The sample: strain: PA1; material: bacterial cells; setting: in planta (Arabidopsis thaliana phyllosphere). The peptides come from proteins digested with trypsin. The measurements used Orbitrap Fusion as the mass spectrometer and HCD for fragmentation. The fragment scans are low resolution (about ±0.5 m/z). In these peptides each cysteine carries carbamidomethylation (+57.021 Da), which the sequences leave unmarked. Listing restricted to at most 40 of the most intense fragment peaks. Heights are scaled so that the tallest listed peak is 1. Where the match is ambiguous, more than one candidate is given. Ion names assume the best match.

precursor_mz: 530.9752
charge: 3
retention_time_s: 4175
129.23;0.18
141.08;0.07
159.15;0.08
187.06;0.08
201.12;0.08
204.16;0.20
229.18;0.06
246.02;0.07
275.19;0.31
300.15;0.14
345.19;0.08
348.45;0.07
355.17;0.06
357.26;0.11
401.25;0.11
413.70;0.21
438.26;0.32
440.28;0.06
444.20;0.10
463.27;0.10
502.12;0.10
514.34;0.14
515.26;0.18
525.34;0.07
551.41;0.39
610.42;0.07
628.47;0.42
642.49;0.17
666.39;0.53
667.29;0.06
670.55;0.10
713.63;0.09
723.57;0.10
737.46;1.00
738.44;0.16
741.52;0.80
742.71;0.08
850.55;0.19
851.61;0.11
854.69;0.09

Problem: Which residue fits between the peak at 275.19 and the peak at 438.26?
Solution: The gap equals 163.07 and corresponds to tyrosine (Y), which has a residue mass of 163.06.

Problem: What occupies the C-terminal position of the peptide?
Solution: K = lysine.

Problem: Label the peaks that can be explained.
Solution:
mz,ion
204.16,y2 +GK
275.19,y3 +A
438.26,y4 +Y
551.41,y5 +I
666.39,y6 +D
737.46,y7 +A
850.55,y8 +L
628.47,b6
741.52,b7 +L
854.69,b8 +L
463.27,b9++ +A
610.42,b6-H2O
525.34,parent-H2O+++
667.29,y6 13C
738.44,y7 13C
742.71,b7 13C
851.61,y8 13C

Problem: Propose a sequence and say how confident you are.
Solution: {"VKLTGELLADIYAGK": "99%"}

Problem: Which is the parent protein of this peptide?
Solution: Phosphate-binding protein PstS (pstS, A0A2N9AIF1), residues 117 to 131; the same sequence is also encoded elsewhere (other genes: 1).